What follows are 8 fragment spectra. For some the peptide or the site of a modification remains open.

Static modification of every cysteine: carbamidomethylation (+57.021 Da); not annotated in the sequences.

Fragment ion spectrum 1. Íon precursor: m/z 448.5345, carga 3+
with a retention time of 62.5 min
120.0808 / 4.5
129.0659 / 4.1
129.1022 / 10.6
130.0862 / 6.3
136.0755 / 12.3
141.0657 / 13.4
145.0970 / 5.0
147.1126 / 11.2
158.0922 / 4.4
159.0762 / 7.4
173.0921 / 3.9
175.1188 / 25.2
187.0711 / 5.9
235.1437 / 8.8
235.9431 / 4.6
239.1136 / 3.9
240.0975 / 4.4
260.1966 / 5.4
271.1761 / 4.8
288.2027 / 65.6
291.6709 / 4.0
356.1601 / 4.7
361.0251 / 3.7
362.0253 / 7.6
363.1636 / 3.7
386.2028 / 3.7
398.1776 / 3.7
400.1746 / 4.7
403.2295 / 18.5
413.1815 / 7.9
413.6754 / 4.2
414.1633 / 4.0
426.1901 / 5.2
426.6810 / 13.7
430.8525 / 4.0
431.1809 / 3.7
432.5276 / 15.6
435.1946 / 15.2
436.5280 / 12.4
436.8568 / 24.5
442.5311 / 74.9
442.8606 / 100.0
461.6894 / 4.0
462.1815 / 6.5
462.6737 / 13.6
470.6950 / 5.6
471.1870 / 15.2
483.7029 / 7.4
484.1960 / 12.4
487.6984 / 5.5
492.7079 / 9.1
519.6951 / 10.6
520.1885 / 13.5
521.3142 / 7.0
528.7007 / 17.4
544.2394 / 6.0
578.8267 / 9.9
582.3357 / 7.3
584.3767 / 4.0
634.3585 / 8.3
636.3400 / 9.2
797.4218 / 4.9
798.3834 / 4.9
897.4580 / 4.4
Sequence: QQLAPYSDDLR + a calcium ion in place of two protons (+37.947 Da) (site open), strong, 90%
Source protein: Apolipoprotein A-I (APOA1, P15497); Location: 184-194; Organism: Bos taurus
Fragment matches: Y immonium (136.08), y1-NH3 (158.09), y1 (175.12), b2-H2O (239.11), b2-NH3 (240.10), y2-NH3 (271.18), y2 (288.20), y9+++ (363.16), y3-NH3 (386.20), y3 (403.23), parent-H2O+++ (442.53), parent-NH3+++ (442.86), y8++ (487.70), y9++ (544.24)

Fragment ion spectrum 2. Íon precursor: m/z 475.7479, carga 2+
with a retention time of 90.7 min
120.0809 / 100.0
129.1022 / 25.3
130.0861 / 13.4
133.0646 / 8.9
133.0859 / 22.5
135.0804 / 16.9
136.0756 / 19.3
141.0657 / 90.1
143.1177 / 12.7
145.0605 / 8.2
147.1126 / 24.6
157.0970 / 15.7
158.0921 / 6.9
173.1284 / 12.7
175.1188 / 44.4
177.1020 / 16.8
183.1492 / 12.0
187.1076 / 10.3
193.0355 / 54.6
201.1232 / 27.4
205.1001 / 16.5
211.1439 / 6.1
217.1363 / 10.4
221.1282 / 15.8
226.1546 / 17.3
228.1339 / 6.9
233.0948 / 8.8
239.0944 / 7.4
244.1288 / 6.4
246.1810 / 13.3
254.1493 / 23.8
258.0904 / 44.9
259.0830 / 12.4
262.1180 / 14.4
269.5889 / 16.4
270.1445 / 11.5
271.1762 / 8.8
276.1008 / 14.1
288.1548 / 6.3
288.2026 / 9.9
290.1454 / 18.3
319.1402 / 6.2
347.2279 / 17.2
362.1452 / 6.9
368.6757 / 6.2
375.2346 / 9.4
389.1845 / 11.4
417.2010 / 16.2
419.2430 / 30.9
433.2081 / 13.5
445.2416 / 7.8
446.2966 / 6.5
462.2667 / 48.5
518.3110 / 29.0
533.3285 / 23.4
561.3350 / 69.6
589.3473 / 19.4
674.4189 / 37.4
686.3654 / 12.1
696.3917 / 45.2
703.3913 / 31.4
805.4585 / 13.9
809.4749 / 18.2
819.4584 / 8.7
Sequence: [Carbamyl]-GFNAVMIR, strong, 85%
Formula: C41H67N13O11S; Bond coverage: 6 of 7; Source protein: Mitochondrial carnitine/acylcarnitine carrier protein (SLC25A20, O43772); Location: 268-275; Organism: Homo sapiens
Fragment matches: F immonium (120.08), y1-NH3 (158.09), y1 (175.12), y2-NH3 (271.18), y2 (288.20), b3 (362.15), y3 (419.24), y4 (518.31), y5 (589.35), y6-NH3 (686.37), y6 (703.39)

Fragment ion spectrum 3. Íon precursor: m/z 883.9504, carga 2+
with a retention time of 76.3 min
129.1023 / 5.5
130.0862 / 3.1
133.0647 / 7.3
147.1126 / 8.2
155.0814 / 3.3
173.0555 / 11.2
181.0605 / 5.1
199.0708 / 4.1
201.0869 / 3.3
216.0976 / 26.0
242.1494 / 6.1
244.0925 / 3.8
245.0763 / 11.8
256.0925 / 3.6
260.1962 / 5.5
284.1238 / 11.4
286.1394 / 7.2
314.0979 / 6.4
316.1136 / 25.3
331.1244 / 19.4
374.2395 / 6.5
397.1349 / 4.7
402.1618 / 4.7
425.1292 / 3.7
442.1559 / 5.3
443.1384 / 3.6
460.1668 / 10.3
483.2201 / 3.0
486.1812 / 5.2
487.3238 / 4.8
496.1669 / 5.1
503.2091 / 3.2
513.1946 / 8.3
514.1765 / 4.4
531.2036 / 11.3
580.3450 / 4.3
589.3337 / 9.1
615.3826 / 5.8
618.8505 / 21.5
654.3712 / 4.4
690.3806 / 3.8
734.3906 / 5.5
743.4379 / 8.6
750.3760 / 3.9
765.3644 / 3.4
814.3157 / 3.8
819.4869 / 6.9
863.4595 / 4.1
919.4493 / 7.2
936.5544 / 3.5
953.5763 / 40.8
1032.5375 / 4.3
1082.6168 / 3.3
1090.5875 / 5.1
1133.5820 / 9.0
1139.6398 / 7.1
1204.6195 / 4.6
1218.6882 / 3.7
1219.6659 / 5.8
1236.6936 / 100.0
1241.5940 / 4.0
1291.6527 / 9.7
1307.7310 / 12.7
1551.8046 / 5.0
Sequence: no confident match

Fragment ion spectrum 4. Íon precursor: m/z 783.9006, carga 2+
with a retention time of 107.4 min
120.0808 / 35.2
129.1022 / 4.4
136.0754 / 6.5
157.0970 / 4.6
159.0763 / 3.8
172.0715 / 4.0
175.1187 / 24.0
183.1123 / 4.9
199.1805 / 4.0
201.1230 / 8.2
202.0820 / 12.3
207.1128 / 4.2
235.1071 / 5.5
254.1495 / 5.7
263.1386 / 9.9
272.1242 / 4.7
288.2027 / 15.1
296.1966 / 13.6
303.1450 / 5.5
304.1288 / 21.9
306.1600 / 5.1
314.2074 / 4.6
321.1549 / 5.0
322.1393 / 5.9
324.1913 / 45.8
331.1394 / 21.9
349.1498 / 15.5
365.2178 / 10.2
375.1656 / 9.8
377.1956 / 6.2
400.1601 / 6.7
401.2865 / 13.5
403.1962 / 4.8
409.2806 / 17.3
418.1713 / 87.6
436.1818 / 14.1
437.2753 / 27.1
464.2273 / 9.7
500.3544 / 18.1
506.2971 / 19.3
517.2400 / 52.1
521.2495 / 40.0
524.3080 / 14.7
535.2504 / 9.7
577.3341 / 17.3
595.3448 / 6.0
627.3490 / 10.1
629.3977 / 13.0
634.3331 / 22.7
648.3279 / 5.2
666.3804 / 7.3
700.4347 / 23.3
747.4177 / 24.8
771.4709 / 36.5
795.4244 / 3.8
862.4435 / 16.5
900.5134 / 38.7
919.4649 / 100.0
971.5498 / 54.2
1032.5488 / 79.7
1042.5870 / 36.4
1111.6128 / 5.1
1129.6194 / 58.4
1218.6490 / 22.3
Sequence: [Carbamyl]-ASFSVLGDILGSAMR, strong, 85%
Formula: C67H111N19O22S; Bond coverage: 13 of 14; Source protein: Alpha-2-macroglobulin (A2M, Q7SIH1); Location: 983-997; Organism: Bos taurus
Fragment matches: F immonium (120.08), internal-SA (159.08), y1 (175.12), b2 (202.08), internal-SF-CO (207.11), internal-SF (235.11), internal-SFS-H2O (304.13), y2 (306.16), a3 (321.15), internal-SFS (322.14), b3-H2O (331.14), b3 (349.15), y3 (377.20), b4-H2O (418.17), b4 (436.18), y4 (464.23), b5-H2O (517.24), y5 (521.25), b5 (535.25), y6 (634.33), b6 (648.33), y7 (747.42), y8 (862.44), y9 (919.46), y10 (1032.55), y12 (1218.65)

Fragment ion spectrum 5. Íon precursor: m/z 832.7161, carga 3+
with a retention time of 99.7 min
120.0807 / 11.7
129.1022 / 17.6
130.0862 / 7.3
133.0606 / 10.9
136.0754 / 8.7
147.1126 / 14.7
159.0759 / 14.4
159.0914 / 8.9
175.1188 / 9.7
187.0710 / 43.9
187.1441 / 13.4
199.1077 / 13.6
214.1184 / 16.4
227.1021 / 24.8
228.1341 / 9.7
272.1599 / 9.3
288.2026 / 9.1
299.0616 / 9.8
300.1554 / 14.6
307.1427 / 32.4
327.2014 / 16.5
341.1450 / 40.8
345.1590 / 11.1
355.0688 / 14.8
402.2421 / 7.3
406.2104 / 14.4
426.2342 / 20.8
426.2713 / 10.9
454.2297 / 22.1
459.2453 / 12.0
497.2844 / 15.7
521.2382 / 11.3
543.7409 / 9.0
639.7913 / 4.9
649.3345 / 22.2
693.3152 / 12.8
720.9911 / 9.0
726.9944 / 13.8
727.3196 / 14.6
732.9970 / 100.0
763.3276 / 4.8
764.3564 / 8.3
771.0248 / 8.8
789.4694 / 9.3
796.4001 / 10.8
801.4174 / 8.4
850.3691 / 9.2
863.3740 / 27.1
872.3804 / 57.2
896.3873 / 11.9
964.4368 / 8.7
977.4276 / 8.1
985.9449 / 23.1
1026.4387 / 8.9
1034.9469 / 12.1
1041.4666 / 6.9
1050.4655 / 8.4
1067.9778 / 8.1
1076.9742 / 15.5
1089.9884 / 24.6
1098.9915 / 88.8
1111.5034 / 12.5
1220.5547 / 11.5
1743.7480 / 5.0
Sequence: DAIPENLPPLTADFAEDKDVCK and a potassium ion in place of a proton (+37.956 Da), position not fixed by the fragments, strong, 90%
Source protein: Albumin (ALB, P02769); Location: 319-340; Organism: Bos taurus
Fragment matches: F immonium (120.08), y1-H2O (129.10), y1-NH3 (130.09), y1 (147.11), a2 (159.08), b2 (187.07), internal-PE-CO (199.11), internal-PE (227.10), internal-NL (228.13), a3 (272.16), b3 (300.16), y2 (307.14), internal-PEN (341.15), y3 (406.21), internal-IPEN (454.23), y4 (521.24), y5 (649.33), y19+++ (733.00), y6 (764.36), y15-H2O++ (863.37), y15++ (872.38), y8 (964.44), y17-NH3++ (977.43), y17++ (985.94), y18-H2O++ (1041.47), y18++ (1050.47), y19-H2O++ (1089.99), y19++ (1098.99), y9 (1111.50), y15 (1743.75)

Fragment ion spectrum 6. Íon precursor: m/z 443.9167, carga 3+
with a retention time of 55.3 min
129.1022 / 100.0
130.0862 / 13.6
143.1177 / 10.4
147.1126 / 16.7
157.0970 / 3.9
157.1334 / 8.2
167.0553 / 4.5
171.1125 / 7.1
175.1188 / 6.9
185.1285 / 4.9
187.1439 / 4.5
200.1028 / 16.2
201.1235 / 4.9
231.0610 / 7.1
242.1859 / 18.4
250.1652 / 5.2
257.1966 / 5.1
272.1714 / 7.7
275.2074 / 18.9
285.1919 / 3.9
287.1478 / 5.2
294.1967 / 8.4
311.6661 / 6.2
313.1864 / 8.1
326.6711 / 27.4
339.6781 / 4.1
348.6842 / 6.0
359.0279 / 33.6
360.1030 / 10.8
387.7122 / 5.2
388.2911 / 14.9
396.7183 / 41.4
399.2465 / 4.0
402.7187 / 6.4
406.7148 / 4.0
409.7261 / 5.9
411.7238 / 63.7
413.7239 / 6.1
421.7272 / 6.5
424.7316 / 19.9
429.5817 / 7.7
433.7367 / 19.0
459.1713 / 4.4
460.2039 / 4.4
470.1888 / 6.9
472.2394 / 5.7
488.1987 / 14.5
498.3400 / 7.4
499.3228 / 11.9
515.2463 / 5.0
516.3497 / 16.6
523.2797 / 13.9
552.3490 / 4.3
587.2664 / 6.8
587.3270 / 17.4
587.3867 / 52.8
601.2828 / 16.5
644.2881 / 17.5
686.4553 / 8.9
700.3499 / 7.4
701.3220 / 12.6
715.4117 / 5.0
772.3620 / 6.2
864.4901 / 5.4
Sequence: [Carbamyl]-LKDDEVAQLKK, strong, 85%
Formula: C57H100N16O20; Bond coverage: 9 of 10; Source protein: L-lactate dehydrogenase B chain (LDHB, P07195); Location: 309-319; Organism: Homo sapiens
Fragment matches: a1 (129.10), y1-NH3 (130.09), internal-VA-CO (143.12), y1 (147.11), b1 (157.10), internal-VA (171.11), internal-AQ (200.10), internal-DD (231.06), internal-LK (242.19), y4-NH3++ (250.17), a2 (257.20), y2 (275.21), b2 (285.19), y5++ (294.20), internal-AQL (313.19), internal-DDE (360.10), y3 (388.29), y7-H2O++ (399.25), internal-DDEV (459.17), internal-KDDE (488.20), y4-H2O (498.34), y4-NH3 (499.32), b4 (515.25), y4 (516.35), y9++ (523.28), y10++ (587.33), y5 (587.39), b5 (644.29), y6 (686.46)

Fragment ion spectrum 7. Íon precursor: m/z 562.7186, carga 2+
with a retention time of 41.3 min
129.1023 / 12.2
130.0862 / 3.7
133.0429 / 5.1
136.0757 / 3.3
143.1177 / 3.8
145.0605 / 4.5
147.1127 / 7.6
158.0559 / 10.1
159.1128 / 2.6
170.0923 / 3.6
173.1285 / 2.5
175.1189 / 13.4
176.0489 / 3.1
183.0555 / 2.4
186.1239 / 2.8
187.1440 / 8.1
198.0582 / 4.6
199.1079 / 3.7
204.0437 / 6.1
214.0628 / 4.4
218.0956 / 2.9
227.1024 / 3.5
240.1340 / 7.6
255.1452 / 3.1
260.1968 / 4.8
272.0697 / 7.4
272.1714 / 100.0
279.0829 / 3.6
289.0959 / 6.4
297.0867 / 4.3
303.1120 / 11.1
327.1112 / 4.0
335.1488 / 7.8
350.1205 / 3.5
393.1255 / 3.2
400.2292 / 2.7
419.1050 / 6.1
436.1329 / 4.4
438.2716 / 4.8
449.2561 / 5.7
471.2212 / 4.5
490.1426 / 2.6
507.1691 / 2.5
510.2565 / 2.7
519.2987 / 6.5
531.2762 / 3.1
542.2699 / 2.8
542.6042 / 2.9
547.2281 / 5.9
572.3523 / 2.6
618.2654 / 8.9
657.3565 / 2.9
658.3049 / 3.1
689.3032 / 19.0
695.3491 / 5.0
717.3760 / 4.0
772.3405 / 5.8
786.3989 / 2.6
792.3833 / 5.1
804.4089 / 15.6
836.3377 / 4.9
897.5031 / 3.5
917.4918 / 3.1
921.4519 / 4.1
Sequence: [Carbamyl]-NMM[Oxidation]AACDPR, moderate, 80%
Fragment matches: C(cam) immonium (133.04), b1 (158.06), y1 (175.12), y2-NH3 (255.15), b2-NH3 (272.07), y2 (272.17), internal-MM[Oxidation] (279.08), b2 (289.10), internal-AAC (303.11), internal-MM[Oxidation]A (350.12), b3-NH3 (419.11), b3 (436.13), b4-NH3 (490.14), b4 (507.17), y4 (547.23), y5 (618.27), y6 (689.30), y7-CH4SO (772.34), y7 (836.34)

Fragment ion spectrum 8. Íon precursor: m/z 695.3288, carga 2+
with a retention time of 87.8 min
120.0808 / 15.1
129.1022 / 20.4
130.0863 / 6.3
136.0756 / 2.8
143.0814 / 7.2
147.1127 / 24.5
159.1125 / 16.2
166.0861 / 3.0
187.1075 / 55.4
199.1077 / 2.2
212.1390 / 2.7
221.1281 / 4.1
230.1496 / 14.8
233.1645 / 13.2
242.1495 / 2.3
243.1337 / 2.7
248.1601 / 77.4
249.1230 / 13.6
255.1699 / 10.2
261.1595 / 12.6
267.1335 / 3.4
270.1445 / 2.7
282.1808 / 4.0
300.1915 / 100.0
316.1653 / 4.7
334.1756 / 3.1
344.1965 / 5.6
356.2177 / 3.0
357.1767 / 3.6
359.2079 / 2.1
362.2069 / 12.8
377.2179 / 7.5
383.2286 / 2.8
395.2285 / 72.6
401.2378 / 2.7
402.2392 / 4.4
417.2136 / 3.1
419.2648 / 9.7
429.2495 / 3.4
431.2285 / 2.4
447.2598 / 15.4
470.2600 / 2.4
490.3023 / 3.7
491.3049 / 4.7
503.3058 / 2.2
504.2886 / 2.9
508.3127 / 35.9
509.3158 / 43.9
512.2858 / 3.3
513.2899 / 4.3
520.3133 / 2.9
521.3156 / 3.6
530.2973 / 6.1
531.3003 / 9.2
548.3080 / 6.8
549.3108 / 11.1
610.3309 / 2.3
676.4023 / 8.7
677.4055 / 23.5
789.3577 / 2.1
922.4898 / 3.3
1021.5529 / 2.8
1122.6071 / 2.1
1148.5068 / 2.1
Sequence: no reliable match

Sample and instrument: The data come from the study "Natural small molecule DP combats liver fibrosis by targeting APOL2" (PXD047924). Sample from Homo sapiens. Sample conditions: strain: LX-2; material: hepatic stellate cells (live-cell labeling); comparison: 20 µM DP-PT probe versus 20 µM DP-PT probe plus 100 µM DP. The protease here was trypsin. Fragmentation was carried out by HCD, with Q Exactive as the instrument.